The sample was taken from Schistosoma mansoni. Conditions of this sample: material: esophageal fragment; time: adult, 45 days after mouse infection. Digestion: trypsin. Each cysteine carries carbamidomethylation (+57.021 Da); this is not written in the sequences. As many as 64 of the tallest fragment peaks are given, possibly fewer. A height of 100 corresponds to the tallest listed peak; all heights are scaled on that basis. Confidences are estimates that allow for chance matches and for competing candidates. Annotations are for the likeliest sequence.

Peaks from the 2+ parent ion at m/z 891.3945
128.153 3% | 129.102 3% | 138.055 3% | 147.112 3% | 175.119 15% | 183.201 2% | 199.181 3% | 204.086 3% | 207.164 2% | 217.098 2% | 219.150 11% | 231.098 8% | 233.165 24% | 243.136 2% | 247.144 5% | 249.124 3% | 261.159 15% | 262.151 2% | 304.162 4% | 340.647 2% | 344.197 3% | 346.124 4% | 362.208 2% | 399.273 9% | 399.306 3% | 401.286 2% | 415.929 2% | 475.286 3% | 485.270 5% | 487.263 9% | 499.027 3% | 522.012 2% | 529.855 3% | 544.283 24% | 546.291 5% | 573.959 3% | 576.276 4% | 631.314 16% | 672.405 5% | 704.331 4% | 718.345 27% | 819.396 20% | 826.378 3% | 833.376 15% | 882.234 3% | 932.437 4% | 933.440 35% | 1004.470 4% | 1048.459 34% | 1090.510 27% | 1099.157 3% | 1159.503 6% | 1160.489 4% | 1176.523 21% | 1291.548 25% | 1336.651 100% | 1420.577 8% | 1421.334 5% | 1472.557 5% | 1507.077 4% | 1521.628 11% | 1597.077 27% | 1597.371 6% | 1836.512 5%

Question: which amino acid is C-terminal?
Arginine [R].

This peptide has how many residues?
16 amino acid residues.

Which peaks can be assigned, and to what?
y1 at 175.12, y2 at 262.15, y4 at 487.26, y5 at 544.28, y6 at 631.31, y7 at 718.35, y8 at 819.40, y9 at 933.44, y10 at 1048.46, y11 at 1176.52, y12 at 1291.55, y14 at 1521.63, b2 at 261.16, b3 at 362.21, y11-17 at 1159.50, b3-18 at 344.20, a2 at 233.17, int(TE) at 231.10, int(FT) at 249.12, int(TED) at 346.12

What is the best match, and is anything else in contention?
LFTEDQDNTSSGPQSR
Match confidence: probable
Alternative assignments: -

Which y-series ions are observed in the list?
y1, y2, y4, y5, y6, y7, y8, y9, y10, y11, y12 and y14.

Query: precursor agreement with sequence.
By calculation the m/z is 891.4005, which means an error of -6.7 ppm.